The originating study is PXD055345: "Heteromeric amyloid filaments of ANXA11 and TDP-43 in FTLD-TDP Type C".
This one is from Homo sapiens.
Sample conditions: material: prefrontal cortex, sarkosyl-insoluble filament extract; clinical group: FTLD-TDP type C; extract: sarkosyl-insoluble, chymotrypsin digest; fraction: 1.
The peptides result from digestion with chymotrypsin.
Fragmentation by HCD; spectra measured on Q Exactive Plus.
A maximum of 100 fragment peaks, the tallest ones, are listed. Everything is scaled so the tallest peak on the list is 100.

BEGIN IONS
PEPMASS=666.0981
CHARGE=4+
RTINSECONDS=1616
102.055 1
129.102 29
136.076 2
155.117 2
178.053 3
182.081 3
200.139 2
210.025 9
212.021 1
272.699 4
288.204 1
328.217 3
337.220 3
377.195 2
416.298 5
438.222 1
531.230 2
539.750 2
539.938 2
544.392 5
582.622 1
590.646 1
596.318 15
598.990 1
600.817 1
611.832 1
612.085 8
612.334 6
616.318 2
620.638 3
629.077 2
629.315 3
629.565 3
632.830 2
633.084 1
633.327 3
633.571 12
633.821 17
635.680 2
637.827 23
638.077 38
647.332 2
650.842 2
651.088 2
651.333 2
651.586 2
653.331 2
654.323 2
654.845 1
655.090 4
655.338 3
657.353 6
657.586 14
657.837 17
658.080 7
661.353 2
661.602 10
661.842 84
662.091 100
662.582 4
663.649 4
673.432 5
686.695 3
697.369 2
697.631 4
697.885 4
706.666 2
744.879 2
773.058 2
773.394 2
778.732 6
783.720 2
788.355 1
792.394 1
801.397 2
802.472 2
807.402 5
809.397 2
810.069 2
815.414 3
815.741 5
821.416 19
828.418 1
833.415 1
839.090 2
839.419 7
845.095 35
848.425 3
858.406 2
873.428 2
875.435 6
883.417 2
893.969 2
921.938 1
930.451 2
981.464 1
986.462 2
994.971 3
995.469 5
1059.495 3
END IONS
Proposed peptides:
* KAQFERDLQTRDEQNEEKKRL (confidence 99%)
Elemental formula: C111H185N37O39
Theoretical neutral mass: 2660.3630 Da
Share of listed intensity explained: 53%
Bond coverage: 14 of 20
Order not fixed by the main ion series: F4-E5, R6-D7, L8-Q9, T10-D12, R20-L21
Fragment matches: 288.204 (y2), 416.298 (y3), 544.392 (y4), 272.699 (y4++), 673.432 (y5), 337.220 (y5++), 802.472 (y6), 773.394 (y12++), 893.969 (y14++), 596.318 (y14+++), 686.695 (y16+++), 778.732 (y18+++), 821.416 (y19+++), 845.095 (y20+++), 200.139 (b2), 875.435 (b7), 438.222 (b7++), 744.879 (b12++), 809.397 (b13++), 539.938 (b13+++), 873.428 (b14++), 582.622 (b14+++), 930.451 (b15++), 620.638 (b15+++), 994.971 (b16++), 663.649 (b16+++), 1059.495 (b17++), 706.666 (b17+++), 328.217 (y5-H2O++), 828.418 (y13-H2O++), 858.406 (b7-NH3), 921.938 (b15-NH3++), 986.462 (b16-NH3++), 661.842 (prec-NH3++++), 102.055 (imm(E)), 662.091 (prec-NH3++++ 13C), 995.469 (b16++ 13C)